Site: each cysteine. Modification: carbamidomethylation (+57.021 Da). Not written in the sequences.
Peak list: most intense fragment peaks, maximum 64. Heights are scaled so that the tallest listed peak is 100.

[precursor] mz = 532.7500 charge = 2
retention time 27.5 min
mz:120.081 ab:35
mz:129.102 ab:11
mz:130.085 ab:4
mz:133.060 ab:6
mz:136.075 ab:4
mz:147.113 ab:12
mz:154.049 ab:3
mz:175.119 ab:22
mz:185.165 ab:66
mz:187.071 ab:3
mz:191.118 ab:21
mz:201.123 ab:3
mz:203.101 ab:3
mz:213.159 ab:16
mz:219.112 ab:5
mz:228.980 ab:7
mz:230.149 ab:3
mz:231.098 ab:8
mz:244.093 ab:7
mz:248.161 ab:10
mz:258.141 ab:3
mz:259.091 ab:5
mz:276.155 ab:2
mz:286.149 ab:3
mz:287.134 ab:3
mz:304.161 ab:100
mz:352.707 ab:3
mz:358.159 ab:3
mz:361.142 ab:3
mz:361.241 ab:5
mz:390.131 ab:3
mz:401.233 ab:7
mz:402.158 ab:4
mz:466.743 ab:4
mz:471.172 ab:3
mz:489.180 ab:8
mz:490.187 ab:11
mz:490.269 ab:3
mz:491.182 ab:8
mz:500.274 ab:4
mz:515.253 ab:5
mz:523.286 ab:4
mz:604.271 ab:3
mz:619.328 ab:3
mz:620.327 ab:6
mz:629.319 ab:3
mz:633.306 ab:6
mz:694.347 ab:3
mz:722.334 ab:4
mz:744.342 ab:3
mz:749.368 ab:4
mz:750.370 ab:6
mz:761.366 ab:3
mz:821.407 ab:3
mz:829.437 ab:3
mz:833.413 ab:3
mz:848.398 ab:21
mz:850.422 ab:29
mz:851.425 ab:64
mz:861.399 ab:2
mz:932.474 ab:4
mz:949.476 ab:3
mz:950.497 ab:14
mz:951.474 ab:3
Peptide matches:
1. DQVMEEVSK [strong]
PTMs: none; Bonds covered: 4 of 8; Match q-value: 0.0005; Observed mass: 1063.485 Da
Peak labels: 129.102 (y1-H2O), 130.085 (y1-NH3), 147.113 (y1), 244.093 (b2), 722.334 (y6), 821.407 (y7), 949.476 (y8)

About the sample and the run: The sample: organism: Metallosphaera javensis; material: whole cells; treatment: none (host monoculture). Enzyme: trypsin. Spectra from Orbitrap Exploris 480, fragmentation method HCD.